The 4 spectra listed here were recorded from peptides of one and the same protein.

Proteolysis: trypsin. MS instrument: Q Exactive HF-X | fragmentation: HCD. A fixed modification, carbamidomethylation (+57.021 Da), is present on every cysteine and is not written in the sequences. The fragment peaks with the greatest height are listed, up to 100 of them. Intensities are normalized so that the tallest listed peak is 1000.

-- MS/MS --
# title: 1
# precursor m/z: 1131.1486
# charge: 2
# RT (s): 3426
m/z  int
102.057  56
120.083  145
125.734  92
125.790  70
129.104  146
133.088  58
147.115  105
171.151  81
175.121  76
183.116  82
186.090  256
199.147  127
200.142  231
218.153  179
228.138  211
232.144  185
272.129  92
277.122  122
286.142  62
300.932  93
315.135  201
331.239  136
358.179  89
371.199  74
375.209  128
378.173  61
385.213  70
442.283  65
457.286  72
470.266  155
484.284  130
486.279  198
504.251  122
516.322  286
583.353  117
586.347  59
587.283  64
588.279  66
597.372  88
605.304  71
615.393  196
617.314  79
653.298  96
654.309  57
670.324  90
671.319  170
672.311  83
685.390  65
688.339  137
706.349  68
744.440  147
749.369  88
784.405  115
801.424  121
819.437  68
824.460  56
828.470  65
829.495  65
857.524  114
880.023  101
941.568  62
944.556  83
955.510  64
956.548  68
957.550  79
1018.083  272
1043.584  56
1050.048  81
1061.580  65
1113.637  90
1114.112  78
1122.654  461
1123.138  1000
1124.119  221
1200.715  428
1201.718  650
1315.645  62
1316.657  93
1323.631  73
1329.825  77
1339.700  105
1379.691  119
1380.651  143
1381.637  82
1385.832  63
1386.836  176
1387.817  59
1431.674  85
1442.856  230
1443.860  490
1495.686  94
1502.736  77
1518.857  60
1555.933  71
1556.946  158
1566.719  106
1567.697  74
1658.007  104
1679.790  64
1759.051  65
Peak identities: 147.115 y1, 218.153 y2, 331.239 y3, 516.322 y5, 615.393 y6, 744.440 y7, 857.524 y8, 1200.715 y11, 1385.832 y13, 1442.856 y14, 1555.933 y15, 228.138 b2, 375.209 b3, 504.251 b4, 605.304 b5, 706.349 b6, 819.437 b7, 1061.580 b10, 129.104 y1-18, 358.179 b3-17, 588.279 b5-17, 688.339 b6-18, 801.424 b7-18, 200.142 a2, 286.142 EVG internal, 378.173 FET internal, 457.286 PFVI internal, 102.057 imm. E, 120.083 imm. F
First choice: QVFETTLGGKPFVIEVGQIAK
Confidence: firm, 99%
Not ruled out: none found

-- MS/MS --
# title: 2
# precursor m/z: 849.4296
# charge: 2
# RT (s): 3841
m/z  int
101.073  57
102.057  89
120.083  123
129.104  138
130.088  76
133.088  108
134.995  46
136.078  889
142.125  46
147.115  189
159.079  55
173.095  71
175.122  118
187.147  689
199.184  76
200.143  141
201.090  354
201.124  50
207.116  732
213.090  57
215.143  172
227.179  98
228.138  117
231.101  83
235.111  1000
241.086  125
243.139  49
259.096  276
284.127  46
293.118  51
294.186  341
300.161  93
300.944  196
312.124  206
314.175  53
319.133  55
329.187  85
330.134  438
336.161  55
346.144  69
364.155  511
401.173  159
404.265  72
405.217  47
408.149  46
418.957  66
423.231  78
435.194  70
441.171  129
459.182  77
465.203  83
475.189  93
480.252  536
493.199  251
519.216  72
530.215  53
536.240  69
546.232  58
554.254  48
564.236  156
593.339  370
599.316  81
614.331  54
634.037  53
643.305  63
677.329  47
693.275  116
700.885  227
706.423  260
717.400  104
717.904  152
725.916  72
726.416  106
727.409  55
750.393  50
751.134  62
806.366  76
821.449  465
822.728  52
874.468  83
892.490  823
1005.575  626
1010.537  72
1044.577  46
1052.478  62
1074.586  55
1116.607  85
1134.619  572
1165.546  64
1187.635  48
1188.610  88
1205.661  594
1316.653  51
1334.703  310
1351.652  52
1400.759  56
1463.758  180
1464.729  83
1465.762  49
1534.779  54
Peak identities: 147.115 y1, 294.186 y2, 423.231 y3, 480.252 y4, 593.339 y5, 706.423 y6, 821.449 y7, 892.490 y8, 1005.575 y9, 1134.619 y10, 1205.661 y11, 1334.703 y12, 1463.758 y13, 1534.779 y14, 235.111 b2, 364.155 b3, 493.199 b4, 564.236 b5, 693.275 b6, 806.366 b7, 129.104 y1-18, 130.088 y1-17, 405.217 y3-18, 1116.607 y10-18, 1187.635 y11-18, 346.144 b3-18, 475.189 b4-18, 546.232 b5-18, 207.116 a2, 336.161 a3, 465.203 a4, 536.240 a5, 173.095 AE-28 internal, 199.184 IL-28 internal, 201.090 AE internal, 215.143 EL-28 internal, 227.179 IL internal, 231.101 EE-28 internal, 241.086 EE-18 internal, 243.139 EL internal, 259.096 EE internal, 300.161 LAD internal, 312.124 AEE-18 internal, 314.175 AEL internal, 330.134 AEE internal, 401.173 AEEA internal, 102.057 imm. E, 120.083 imm. F, 136.078 imm. Y
First choice: YAEEAELADILGEFK
Confidence: firm, 99%
Not ruled out: none found

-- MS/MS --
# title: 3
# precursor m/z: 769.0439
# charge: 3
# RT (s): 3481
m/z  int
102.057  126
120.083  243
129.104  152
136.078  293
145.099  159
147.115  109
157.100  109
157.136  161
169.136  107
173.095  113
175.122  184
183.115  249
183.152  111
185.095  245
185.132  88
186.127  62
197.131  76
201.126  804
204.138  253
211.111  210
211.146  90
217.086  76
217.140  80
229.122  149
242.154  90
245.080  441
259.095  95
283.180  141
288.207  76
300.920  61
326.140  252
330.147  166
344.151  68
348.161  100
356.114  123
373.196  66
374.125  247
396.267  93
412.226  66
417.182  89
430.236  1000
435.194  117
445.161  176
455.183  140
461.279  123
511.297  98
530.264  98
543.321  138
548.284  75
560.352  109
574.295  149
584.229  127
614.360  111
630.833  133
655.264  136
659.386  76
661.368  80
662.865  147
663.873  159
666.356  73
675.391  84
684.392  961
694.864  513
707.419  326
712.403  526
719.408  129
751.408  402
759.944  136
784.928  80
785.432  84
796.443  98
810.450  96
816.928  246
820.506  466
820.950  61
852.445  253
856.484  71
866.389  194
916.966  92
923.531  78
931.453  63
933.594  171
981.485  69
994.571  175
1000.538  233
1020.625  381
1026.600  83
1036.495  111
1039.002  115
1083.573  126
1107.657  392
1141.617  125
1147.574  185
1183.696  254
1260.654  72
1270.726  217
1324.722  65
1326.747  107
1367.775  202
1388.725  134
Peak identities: 175.122 y1, 288.207 y2, 659.386 y5, 796.443 y6, 1000.538 y8, 1147.574 y9, 574.295 y9^2, 1260.654 y10, 630.833 y10^2, 666.356 y11^2, 1388.725 y12, 694.864 y12^2, 751.408 y13^2, 816.928 y14^2, 852.445 y15^2, 916.966 y16^2, 981.485 y17^2, 1039.002 y18^2, 229.122 b2, 344.151 b3, 1083.573 y9-64, 1324.722 y12-64, 662.865 y12-64^2, 719.408 y13-64^2, 784.928 y14-64^2, 211.111 b2-18, 326.140 b3-18, 455.183 b4-18, 584.229 b5-18, 655.264 b6-18, 102.057 a1, 201.126 a2, 242.154 LGA internal, 356.114 DEE-18 internal, 373.196 AMLG internal, 374.125 DEE internal, 445.161 DEEA internal, 120.083 imm. F, 785.432 y14-64^2 M+1
First choice: EVDEEAMLGAIM(+15.99)FGHEEIIR
Confidence: firm, 99%
Not ruled out: none found

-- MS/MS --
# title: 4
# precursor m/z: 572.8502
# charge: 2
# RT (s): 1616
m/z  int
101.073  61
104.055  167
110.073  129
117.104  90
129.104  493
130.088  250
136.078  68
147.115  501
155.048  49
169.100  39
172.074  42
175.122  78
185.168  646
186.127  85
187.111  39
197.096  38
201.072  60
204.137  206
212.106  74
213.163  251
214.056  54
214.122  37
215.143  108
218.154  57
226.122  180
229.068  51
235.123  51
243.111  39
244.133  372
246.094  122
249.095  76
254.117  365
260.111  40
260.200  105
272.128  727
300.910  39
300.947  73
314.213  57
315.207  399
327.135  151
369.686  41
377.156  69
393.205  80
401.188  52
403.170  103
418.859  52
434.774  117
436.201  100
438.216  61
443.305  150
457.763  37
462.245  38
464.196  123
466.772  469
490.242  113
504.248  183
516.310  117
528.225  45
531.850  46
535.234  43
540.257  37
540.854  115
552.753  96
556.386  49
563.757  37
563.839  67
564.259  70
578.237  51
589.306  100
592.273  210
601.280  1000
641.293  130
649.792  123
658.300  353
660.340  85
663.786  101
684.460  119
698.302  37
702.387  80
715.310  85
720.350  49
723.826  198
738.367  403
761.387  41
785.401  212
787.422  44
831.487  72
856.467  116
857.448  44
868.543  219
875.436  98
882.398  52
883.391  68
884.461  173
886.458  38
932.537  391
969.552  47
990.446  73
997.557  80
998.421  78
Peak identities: 147.115 y1, 218.154 y2, 315.207 y3, 443.305 y4, 556.386 y5, 831.487 y7, 932.537 y8, 466.772 y8^2, 516.310 y9^2, 213.163 b2, 314.213 b3, 589.306 b5, 129.104 y1-18, 130.088 y1-17, 868.543 y8-64, 434.774 y8-64^2, 457.763 y8-18^2, 185.168 a2, 540.854 precursor-64^2, 563.839 precursor-18^2, 377.156 TM(+15.99)Q internal, 490.242 TM(+15.99)QI internal, 101.073 imm. Q, 104.055 imm. M
First choice: IVTM(+15.99)QIKPAK
Confidence: firm, 99%
Not ruled out: none found

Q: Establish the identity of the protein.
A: Polyribonucleotide nucleotidyltransferase (pnp, A0A1D2KHP7, Brochothrix thermosphacta).

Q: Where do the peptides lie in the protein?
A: QVFETTLGGKPFVIEVGQIAK (5-25), EVDEEAMLGAIMFGHEEIIR (194-213), YAEEAELADILGEFK (284-298), IVTMQIKPAK (559-568).

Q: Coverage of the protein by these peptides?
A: 9% (66 of 703 residues).